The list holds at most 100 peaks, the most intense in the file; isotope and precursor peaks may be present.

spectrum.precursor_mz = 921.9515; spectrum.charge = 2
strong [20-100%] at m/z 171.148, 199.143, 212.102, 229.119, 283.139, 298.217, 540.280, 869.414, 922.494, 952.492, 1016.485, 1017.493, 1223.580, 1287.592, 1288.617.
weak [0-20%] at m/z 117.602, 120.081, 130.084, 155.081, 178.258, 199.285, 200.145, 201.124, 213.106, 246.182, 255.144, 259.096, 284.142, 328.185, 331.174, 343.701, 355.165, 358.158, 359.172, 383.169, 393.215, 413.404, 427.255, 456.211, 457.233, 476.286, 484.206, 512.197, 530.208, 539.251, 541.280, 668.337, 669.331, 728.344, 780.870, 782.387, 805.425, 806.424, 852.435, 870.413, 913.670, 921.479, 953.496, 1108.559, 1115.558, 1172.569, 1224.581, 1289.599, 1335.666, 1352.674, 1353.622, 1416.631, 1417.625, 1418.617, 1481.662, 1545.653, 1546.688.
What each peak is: {"246.182": "y2", "393.215": "y3", "540.280": "y4", "668.337": "y5", "782.387": "y6", "869.414": "y7", "1016.485": "y8", "1115.558": "y9", "1172.569": "y10", "1287.592": "y11", "1416.631": "y12", "1545.653": "y13", "199.143": "b2", "298.217": "b3", "427.255": "b4", "728.344": "b7", "130.084": "y1-NH3", "476.286": "y4-CH4SO", "171.148": "a2", "201.124": "int. VE-CO", "229.119": "int. VE", "328.185": "int. VVE", "358.158": "int. VEE", "120.081": "immonium F", "200.145": "b2 13C", "541.280": "y4 13C", "870.413": "y7 13C", "1017.493": "y8 13C", "1417.625": "y12 13C", "1418.617": "y12 13C2"}
Ranking:
  VVVEEN[Deamidated]GVFSNQFM[Oxidation]VK, 0.99
Molecular formula: C82H127N19O27S
Monoisotopic mass: 1841.8870 Da
Error: +0.8 ppm
Explained intensity: 55%

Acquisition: Sample details: organism: Saccharomyces cerevisiae. Digestion: trypsin. The fragments were produced by HCD.